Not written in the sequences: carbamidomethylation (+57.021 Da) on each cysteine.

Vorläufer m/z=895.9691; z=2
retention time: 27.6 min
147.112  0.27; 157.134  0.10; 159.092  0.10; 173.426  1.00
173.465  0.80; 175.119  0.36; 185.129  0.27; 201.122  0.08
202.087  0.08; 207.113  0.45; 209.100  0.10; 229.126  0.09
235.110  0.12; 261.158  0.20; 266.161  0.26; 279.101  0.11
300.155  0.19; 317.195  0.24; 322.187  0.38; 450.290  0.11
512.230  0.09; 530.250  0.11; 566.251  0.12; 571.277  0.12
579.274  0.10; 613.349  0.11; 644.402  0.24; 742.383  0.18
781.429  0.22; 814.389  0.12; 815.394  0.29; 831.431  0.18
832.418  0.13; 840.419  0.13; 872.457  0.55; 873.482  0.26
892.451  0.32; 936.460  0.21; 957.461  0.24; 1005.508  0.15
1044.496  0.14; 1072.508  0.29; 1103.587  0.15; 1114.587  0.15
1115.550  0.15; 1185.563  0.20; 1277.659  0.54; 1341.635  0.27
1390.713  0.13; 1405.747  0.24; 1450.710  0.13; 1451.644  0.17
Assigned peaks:
157.134,a2
175.119,y1
185.129,b2
229.126,y2-NH3
317.195,y3
322.187,b3
450.290,b4
613.349,b5
742.383,b6
936.460,y8
1114.587,y10-CH4SO
1277.659,y11-CH4SO
1341.635,y11
1405.747,y12-CH4SO
Putative IDs:
1) IAHKYEIPFM[+15.9949]LDAAR: 0.99
Molecular formula: C82H127N21O22S | Theoretical neutral mass: 1789.9185 Da | Precursor mass error: +2.9 ppm | Intensity explained: 28% | Bond coverage: 8 of 14 | Protein: Beta-eliminating lyase (tnaA, D5RF17) | Protein's organism: Fusobacterium nucleatum

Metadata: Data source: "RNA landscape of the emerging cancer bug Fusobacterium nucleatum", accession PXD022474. Source species: Fusobacterium nucleatum subsp. nucleatum ATCC 23726. Recorded for this sample: strain: ATCC 23726. Digestion enzyme: trypsin. The fragmentation method was HCD, and the measurements were made on Orbitrap Fusion.